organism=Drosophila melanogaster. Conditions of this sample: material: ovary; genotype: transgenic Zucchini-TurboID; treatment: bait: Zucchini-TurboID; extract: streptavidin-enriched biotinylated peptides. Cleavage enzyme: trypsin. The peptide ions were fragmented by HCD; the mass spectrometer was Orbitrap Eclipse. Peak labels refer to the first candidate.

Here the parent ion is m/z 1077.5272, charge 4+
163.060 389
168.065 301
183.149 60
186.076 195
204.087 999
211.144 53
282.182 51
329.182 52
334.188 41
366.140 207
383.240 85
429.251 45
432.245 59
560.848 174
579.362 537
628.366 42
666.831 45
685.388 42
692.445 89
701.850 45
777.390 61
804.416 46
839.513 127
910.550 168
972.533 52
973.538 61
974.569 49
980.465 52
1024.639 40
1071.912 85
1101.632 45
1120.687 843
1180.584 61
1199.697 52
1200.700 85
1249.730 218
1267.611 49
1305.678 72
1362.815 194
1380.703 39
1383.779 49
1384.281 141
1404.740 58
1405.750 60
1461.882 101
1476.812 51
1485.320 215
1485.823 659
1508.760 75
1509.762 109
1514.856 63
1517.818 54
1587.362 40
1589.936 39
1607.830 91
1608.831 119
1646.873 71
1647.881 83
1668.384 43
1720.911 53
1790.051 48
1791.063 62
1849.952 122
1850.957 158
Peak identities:
383.240: y3
579.362: y5
692.445: y6
839.513: y7
910.550: y8
1120.687: y10
560.848: y10 2+
1249.730: y11
1362.815: y12
1461.882: y13
1589.936: y14
1790.051: y16
777.390: b7
1305.678: b12
1404.740: b13
1517.818: b14
1646.873: b15
168.065: HexNAc-2H2O
186.076: HexNAc-H2O
204.087: HexNAc
366.140: HexHexNAc
1383.779: Y0 2+
1485.320: Y1 2+
183.149: int. PI-CO
211.144: int. PI
282.182: int. PIA
329.182: int. SLQ
334.188: int. PVH
429.251: int. PIAF
1384.281: Y0 2+ iso1
1405.750: b13 iso1
1485.823: Y1 2+ iso1
1647.881: b15 iso1
1791.063: y16 iso1
Top candidate: KNYSGNISISLQVLEPIAFIPVHVK, carrying an N-glycan of composition HexNAc2Hex7 (+1540.529 Da) at an undetermined site, 90%